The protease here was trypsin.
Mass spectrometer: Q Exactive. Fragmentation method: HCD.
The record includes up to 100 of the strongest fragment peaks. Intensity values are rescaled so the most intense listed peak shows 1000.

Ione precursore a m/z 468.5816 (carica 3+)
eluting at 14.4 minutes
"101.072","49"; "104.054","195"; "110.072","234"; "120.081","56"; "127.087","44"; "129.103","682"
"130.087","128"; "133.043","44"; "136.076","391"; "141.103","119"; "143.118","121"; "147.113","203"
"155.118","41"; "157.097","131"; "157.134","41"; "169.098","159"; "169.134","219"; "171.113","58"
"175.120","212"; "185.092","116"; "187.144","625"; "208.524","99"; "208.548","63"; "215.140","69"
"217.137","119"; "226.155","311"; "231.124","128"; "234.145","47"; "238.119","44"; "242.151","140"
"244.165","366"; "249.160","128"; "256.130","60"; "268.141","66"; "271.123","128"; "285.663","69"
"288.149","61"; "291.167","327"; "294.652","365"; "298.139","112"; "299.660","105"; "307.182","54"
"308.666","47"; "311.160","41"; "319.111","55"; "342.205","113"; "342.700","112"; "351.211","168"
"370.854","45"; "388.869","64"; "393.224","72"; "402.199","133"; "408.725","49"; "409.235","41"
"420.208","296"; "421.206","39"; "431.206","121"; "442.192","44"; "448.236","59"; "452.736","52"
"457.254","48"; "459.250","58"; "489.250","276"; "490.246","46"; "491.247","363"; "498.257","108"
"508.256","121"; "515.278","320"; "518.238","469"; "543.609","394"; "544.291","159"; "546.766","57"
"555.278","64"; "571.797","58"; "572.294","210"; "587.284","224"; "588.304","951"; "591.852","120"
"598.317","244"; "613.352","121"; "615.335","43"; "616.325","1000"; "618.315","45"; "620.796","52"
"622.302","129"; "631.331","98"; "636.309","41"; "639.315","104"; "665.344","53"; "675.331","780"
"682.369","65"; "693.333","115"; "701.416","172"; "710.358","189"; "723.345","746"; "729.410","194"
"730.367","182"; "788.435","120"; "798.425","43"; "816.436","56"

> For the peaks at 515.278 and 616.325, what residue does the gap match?
Delta = 101.047; match: threonine (T) (residue mass 101.048).

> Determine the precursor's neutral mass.
1402.723 Da = 3 × (m/z − 1.00728).

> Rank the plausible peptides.
* MRLNTLSPAEGSK - 99%

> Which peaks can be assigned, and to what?
- 616.325: b(5)
- 588.304: y(6)
- 675.331: y(7)
- 129.103: y(1)-H2O
- 294.652: y(6)²⁺
- 491.247: y(5)
- 291.167: y(3)
- 515.278: b(4)
- 420.208: y(4)
- 598.317: b(5)-H2O
- 147.113: y(1)
- 104.054: immonium M
- 729.410: b(6)
- 701.416: a(6)
- 402.199: y(4)-H2O
- 271.123: b(2)-NH3
- 130.087: y(1)-NH3
- 298.139: internal PAE
- 299.660: b(5)-H2O²⁺
- 288.149: b(2)
- 256.130: internal SPA
- 816.436: b(7)
- 408.725: b(7)²⁺
- 457.254: b(8)²⁺
- 308.666: b(5)²⁺
- 234.145: y(2)
- 442.192: internal PAEGS
- 238.119: internal SPA-H2O
- 798.425: b(7)-H2O

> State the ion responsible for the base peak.
Identity of m/z 616.325: b(5) - the first 5 residues (MRLNT), charge 1+.